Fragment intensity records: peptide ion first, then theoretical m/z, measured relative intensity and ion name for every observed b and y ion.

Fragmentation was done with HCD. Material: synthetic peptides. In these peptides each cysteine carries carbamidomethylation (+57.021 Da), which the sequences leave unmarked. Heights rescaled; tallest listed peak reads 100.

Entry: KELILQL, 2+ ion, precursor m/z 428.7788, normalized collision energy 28
```text
132.102=55 [y1]
242.660=1 [b4^2]
258.145=13 [b2]
260.160=17 [y2]
299.202=11 [b5^2]
363.231=5 [b6^2]
371.229=23 [b3]
373.245=7 [y3]
484.313=100 [b4]
486.329=1 [y4]
597.397=86 [b5]
599.413=1 [y5]
725.456=32 [b6]
```

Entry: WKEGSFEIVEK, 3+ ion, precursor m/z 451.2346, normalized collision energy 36
```text
147.113=83 [y1]
158.094=4 [b2^2]
244.658=2 [y4^2]
276.155=99 [y2]
315.182=6 [b2]
375.224=100 [y3]
444.224=9 [b3]
488.308=63 [y4]
501.246=2 [b4]
588.278=8 [b5]
617.350=37 [y5]
735.346=5 [b6]
764.419=6 [y6]
864.389=7 [b7]
908.472=5 [y8]
1037.515=3 [y9]
```

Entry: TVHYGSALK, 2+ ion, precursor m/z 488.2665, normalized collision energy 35
```text
147.113=35 [y1]
201.123=12 [b2]
260.197=8 [y2]
338.182=25 [b3]
388.208=100 [y7^2]
418.266=3 [y4]
437.743=6 [y8^2]
475.287=21 [y5]
501.246=4 [b4]
558.267=3 [b5]
638.351=44 [y6]
716.336=9 [b7]
775.410=36 [y7]
829.420=5 [b8]
```

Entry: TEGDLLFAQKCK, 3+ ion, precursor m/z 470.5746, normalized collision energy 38
```text
147.113=36 [y1]
231.098=53 [b2]
307.143=79 [y2]
317.671=8 [y5^2]
391.205=26 [y6^2]
403.146=12 [b4]
435.238=50 [y3]
447.747=20 [y7^2]
504.289=7 [y8^2]
516.230=5 [b5]
563.297=24 [y4]
590.313=11 [y10^2]
629.314=4 [b6]
634.334=78 [y5]
781.403=100 [y6]
894.487=35 [y7]
```

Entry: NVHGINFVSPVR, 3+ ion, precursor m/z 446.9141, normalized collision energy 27
```text
175.119=6 [y1]
186.124=8 [y3^2]
214.119=1 [b2]
229.640=5 [y4^2]
274.187=2 [y2]
279.174=1 [y5^2]
318.167=2 [b6^2]
351.178=3 [b3]
352.708=1 [y6^2]
371.240=20 [y3]
391.701=4 [b7^2]
408.199=3 [b4]
458.272=100 [y4]
484.751=1 [b9^2]
521.283=5 [b5]
557.341=17 [y5]
563.312=1 [y10^2]
635.326=21 [b6]
704.409=2 [y6]
782.394=38 [b7]
818.452=1 [y7]
881.463=2 [b8]
```

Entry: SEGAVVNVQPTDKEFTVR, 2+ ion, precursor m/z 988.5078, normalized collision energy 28
```text
175.119=8 [y1]
217.082=2 [b2]
274.103=6 [b3]
345.140=28 [b4]
375.235=2 [y3]
444.209=30 [b5]
522.303=9 [y4]
543.277=10 [b6]
651.346=3 [y5]
657.320=8 [b7]
660.351=3 [y11^2]
717.373=25 [y12^2]
756.389=19 [b8]
766.907=33 [y13^2]
779.441=16 [y6]
816.441=14 [y14^2]
880.471=20 [y16^2]
884.447=7 [b9]
1092.568=100 [y9]
1220.627=50 [y10]
1319.695=23 [y11]
1433.738=46 [y12]
1532.807=26 [y13]
1801.897=2 [b17]
```

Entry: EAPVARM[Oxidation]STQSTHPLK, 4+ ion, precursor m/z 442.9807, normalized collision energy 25
```text
147.113=5 [y1]
179.128=1 [y3^2]
201.087=8 [b2]
247.658=1 [y4^2]
341.698=1 [y6^2]
357.250=13 [y3]
386.195=4 [b7^2]
397.208=3 [b4]
434.559=7 [y11^3]
456.251=2 [y8^2]
458.238=43 [y12^3]
491.261=34 [y13^3]
494.309=2 [y4]
523.612=100 [y14^3]
595.356=2 [y5]
682.388=9 [y6]
686.854=14 [y12^2]
736.388=7 [y13^2]
810.447=5 [y7]
```

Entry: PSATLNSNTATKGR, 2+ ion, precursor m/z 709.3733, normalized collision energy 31
```text
175.119=21 [y1]
185.092=10 [b2]
232.140=13 [y2]
256.129=31 [b3]
357.177=28 [b4]
461.283=7 [y4]
470.261=8 [b5]
532.320=9 [y5]
581.812=21 [y11^2]
617.331=51 [y12^2]
660.847=51 [y13^2]
747.411=26 [y7]
834.443=52 [y8]
948.486=100 [y9]
1061.570=52 [y10]
1162.617=31 [y11]
1320.687=11 [y13]
```

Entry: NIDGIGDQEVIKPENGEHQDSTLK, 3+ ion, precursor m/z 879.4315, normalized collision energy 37
```text
147.113=21 [y1]
228.134=42 [b2]
260.197=13 [y2]
343.161=17 [b3]
361.245=8 [y3]
400.183=22 [b4]
448.277=22 [y4]
563.304=8 [y5]
677.815=22 [y12^2]
691.362=12 [y6]
741.863=11 [y13^2]
828.421=23 [y7]
1014.485=12 [y9]
1128.528=11 [y10]
1205.080=8 [y22^2]
1257.571=8 [y11]
1354.623=100 [y12]
1482.718=25 [y13]
1595.802=14 [y14]
1694.871=9 [y15]
```